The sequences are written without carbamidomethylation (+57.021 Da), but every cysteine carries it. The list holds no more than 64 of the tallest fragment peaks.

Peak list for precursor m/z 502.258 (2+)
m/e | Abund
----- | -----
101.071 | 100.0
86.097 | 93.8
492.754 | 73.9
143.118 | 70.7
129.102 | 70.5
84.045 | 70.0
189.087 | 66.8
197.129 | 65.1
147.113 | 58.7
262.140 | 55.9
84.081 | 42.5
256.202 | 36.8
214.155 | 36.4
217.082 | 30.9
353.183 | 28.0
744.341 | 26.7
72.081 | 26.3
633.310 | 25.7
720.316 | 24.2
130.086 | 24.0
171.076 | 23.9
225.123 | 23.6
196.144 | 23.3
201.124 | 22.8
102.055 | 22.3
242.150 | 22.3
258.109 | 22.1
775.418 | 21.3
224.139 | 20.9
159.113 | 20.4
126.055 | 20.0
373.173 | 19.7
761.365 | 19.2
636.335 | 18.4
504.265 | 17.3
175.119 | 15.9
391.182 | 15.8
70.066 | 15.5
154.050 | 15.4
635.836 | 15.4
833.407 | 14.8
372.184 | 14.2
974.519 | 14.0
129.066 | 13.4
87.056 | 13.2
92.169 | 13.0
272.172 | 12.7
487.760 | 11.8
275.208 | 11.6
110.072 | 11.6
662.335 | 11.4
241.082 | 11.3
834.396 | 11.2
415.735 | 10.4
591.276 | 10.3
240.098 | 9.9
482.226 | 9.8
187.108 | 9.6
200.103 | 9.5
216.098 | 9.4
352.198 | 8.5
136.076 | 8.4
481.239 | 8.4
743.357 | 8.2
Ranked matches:
1. EIQEELDK 85%
2. EIQELEDK 10%
Modified residues: none
Elemental formula: C42H70N10O18
Theoretical neutral mass: 1002.4870 Da
Explained intensity: 42%
Observed mass: 1002.501 Da
Peak labels (best match):
101.07	imm Q
86.10	imm L/I
129.10	y1-H2O
84.05	imm E-H2O
147.11	y1
262.14	y2
84.08	imm K-NH3
353.18	b3-H2O
744.34	y6-NH3
633.31	y5
130.09	y1-NH3
225.12	b2-H2O
102.06	a1
761.37	y6
504.27	y4
372.18	y6-H2O^2+
482.23	b4-H2O
743.36	y6-H2O

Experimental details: The material is from Mus musculus. Experimental condition: material: brain tryptic digest; dose: 100 ng peptide injected. Protease used: trypsin. Acquisition details: instrument Q Exactive, fragmentation HCD.